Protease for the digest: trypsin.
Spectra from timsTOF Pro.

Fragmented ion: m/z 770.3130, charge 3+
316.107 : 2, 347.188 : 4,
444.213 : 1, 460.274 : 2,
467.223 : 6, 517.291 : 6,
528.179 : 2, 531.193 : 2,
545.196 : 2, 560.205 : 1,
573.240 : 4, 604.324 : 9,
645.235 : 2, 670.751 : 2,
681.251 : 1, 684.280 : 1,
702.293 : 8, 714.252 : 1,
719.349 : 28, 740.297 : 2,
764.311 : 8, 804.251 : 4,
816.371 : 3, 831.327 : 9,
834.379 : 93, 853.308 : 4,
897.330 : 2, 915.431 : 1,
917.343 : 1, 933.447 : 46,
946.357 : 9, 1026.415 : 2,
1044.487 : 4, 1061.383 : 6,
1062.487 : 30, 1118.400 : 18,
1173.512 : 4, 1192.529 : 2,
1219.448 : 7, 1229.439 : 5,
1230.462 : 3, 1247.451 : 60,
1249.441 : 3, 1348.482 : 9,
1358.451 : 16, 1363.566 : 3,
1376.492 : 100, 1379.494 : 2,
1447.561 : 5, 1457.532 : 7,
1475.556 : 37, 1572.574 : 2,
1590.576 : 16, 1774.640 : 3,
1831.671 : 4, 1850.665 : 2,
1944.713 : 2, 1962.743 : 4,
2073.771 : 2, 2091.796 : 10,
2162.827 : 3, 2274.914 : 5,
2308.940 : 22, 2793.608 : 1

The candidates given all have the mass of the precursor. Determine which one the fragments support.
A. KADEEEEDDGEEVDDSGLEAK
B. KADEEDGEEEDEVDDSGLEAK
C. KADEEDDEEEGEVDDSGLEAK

The answer is A. The b and y ion matches total 25 for A, 18 for B and 20 for C.

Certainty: 99%
Interpreted peaks:
1376.492: b(12)
834.379: y(8)
1247.451: b(11)
933.447: y(9)
1475.556: b(13)
1062.487: y(10)
719.349: y(7)
2308.940: precursor
1118.400: b(10)
1358.451: b(12)-H2O
1590.576: b(14)
2091.796: b(19)
604.324: y(6)
831.327: b(7)
946.357: b(8)
764.311: precursor-H2O³⁺
702.293: b(6)
1457.532: b(13)-H2O
1219.448: a(11)
517.291: y(5)
1061.383: b(9)
467.223: y(9)²⁺
1229.439: b(11)-H2O
1447.561: a(13)
1173.512: y(11)-H2O
1831.671: b(17)-H2O
1962.743: b(18)
1044.487: y(10)-H2O
347.188: y(3)
853.308: b(15)²⁺
573.240: b(5)
1774.640: b(16)-H2O
2162.827: b(20)
816.371: y(8)-H2O
1363.566: y(13)
1572.574: b(14)-H2O
1944.713: b(18)-H2O
2073.771: b(19)-H2O
460.274: y(4)
531.193: b(9)²⁺
915.431: y(9)-H2O
684.280: b(6)-H2O
444.213: b(4)